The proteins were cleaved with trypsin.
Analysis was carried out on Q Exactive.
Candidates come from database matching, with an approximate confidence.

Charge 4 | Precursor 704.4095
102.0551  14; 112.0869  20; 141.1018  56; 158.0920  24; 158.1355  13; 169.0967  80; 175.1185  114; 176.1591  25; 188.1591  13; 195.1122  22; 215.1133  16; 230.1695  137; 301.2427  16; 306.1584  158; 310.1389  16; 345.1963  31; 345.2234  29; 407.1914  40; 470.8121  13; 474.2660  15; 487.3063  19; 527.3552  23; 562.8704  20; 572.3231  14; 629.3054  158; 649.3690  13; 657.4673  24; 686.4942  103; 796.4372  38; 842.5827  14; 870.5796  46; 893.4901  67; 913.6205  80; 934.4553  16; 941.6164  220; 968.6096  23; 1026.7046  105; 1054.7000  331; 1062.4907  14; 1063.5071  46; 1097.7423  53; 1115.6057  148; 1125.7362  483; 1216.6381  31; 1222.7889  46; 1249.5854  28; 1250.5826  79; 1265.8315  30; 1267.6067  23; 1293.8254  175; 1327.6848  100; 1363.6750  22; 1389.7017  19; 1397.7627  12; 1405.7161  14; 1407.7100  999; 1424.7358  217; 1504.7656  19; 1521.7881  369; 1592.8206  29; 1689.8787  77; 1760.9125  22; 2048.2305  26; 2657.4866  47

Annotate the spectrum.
{"y1+": 175.1185, "y2+": 306.1584, "y5+": 629.3054, "y7+": 1115.6057, "y9+": 1327.6848, "y10+": 1424.7358, "y11+": 1521.7881, "y12+": 1592.8206, "y13+": 1689.8787, "y14+": 1760.9125, "b2+": 686.4942, "b4+": 870.5796, "b5+": 941.6164, "b6+": 1054.7000, "b7+": 1125.7362, "b8+": 1222.7889, "b9+": 1293.8254, "y1-NH3+": 158.0920, "y10-NH3+": 1407.7100, "y11-NH3+": 1504.7656, "a1+": 301.2427, "a4+": 842.5827, "a5+": 913.6205, "a6+": 1026.7046, "a7+": 1097.7423, "a9+": 1265.8315, "internal-AP-CO": 141.1018, "internal-AP": 169.0967, "internal-PP": 195.1122, "internal-PPD": 310.1389, "internal-PPPD": 407.1914, "internal-K(tmt)E": 487.3063, "internal-PPDK(tmt)E": 796.4372, "internal-PPPDK(tmt)E": 893.4901, "imm E": 102.0551, "imm R-NH3": 112.0869, "whole tag": 230.1695}

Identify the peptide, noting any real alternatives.
(tmt)-VK(tmt)PSALAPAPPPDK(tmt)EPPEMR
Confidence: confident, 99%
Alternative assignments: none

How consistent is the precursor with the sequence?
A theoretical m/z of 704.4093 puts the error at +0.2 ppm.

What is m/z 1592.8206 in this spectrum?
The ion y12+ gives the peak at m/z 1592.8206; it corresponds to the last 12 residues (APPPDKEPPEMR), charge 1+.

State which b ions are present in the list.
b2, b4, b5, b6, b7, b8 and b9.